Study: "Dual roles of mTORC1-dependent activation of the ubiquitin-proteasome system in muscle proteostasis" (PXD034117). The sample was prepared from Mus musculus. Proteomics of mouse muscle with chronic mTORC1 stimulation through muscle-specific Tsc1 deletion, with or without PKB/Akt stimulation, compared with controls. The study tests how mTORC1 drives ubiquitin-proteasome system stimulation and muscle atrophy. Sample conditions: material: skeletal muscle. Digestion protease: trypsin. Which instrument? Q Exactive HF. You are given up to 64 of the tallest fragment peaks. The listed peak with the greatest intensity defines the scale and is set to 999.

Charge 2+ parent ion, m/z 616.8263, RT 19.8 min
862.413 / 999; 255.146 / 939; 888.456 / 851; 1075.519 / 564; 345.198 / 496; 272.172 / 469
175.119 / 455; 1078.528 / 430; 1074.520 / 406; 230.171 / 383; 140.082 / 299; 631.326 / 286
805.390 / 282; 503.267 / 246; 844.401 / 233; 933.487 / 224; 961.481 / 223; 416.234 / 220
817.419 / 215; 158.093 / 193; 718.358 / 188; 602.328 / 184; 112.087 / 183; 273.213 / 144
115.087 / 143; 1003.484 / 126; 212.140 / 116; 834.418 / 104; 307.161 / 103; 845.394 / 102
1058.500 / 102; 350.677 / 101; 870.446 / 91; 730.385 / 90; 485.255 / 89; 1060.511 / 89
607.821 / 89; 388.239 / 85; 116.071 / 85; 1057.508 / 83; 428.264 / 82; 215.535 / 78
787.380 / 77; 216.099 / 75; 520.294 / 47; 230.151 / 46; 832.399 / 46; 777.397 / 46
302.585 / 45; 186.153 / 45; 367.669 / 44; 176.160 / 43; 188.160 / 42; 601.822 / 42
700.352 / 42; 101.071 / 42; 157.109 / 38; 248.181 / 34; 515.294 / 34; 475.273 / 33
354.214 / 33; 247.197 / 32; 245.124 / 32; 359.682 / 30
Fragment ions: 101.07 imm. Q, 112.09 imm. R-NH3, 157.11 y1-H2O, 158.09 y1-NH3, 175.12 y1, 216.10 int. SQ, 230.17 intact tag, 255.15 y2-NH3, 272.17 y2, 345.20 b1, 354.21 y3-NH3, 388.24 a2, 416.23 b2, 428.26 y4, 475.27 a3, 485.26 b3-H2O, 503.27 b3, 515.29 y5, 602.33 y6, 607.82 prec-H2O 2+, 631.33 b4, 700.35 b5-H2O, 718.36 b5, 730.39 y7, 777.40 a6, 787.38 b6-H2O, 805.39 b6, 817.42 y8, 834.42 a7, 844.40 b7-H2O, 862.41 b7, 870.45 y9-H2O, 888.46 y9, 933.49 a8, 961.48 b8
Interpretation: [TMT6plex]-DASQSSGVPR
Estimated probability: 99%
Modified residues: a TMT 6/10/11-plex tag on the N-terminus; Molecular formula: C47[13C]4H86N15[15N]O19; Monoisotopic mass: 1231.6360 Da; Precursor mass error: +1.7 ppm; Bond coverage: 9 of 9; Organism: Mus musculus; Precursor neutral mass: 1231.638 Da; Order not shown by the fragments: none